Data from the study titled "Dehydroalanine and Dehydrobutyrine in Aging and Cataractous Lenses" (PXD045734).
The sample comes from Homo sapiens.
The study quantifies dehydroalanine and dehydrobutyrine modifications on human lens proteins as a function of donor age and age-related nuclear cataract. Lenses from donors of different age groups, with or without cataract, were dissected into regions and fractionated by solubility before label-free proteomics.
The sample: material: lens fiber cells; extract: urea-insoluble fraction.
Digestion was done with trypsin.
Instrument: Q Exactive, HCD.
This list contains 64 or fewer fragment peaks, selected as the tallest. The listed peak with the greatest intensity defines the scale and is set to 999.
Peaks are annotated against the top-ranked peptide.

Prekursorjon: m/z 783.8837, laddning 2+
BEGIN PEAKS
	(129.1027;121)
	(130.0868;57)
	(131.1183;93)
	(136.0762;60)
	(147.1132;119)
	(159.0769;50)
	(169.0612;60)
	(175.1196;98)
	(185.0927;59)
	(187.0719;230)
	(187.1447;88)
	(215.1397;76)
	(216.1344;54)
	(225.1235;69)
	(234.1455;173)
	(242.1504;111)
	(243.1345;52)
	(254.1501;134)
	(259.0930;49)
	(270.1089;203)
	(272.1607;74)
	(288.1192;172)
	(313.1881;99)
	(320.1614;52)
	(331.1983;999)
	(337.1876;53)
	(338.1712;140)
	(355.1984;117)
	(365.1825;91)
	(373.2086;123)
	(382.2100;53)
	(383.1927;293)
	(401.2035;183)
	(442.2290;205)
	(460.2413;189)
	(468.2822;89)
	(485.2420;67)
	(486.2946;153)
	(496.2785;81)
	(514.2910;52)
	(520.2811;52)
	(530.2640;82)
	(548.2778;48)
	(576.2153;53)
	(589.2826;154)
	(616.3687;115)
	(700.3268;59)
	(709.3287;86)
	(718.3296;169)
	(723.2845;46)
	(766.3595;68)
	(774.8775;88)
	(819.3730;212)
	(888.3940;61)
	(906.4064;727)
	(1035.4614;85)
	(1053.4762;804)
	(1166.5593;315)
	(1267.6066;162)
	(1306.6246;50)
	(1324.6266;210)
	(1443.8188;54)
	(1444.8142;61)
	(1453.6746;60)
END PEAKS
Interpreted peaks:
mz,ion
331.1983,y3
1053.4762,y9
906.4064,y8
1166.5593,y10
383.1927,b4-H2O
187.0719,internal-Q(+0.98)G
819.3730,y7
1324.6266,y12
442.2290,y4-H2O
270.1089,internal-Q(+0.98)GT-H2O
460.2413,y4
401.2035,b4
234.1455,y2
288.1192,internal-Q(+0.98)GT
718.3296,y6
1267.6066,y11
589.2826,y5
486.2946,a5
373.2086,a4
129.1027,y1-H2O
147.1132,y1
313.1881,y3-H2O
774.8775,precursor-H2O++
1035.4614,y9-H2O
496.2785,b5-H2O
215.1397,a2
272.1607,a3
225.1235,b2-H2O
888.3940,y8-H2O
1453.6746,y13
185.0927,internal-PS
130.0868,y1-NH3
216.1344,y2-H2O
243.1345,b2
514.2910,b5
1306.6246,y12-H2O
159.0769,internal-GT
259.0930,internal-EE
Best hit: LQ(+0.98)GTLFSTEEEPSK (very high)
Modified residues: deamidation on Q2
Chemical formula: C68H107N15O27
Calculated mass: 1565.7461 Da
Intensity explained: 78%
Bonds covered: 13 of 13
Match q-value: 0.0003
Protein: Carbonic anhydrase 14 (CA14, Q9ULX7)
Protein positions: 244-257
Organism: Homo sapiens
Precursor neutral mass: 1565.753 Da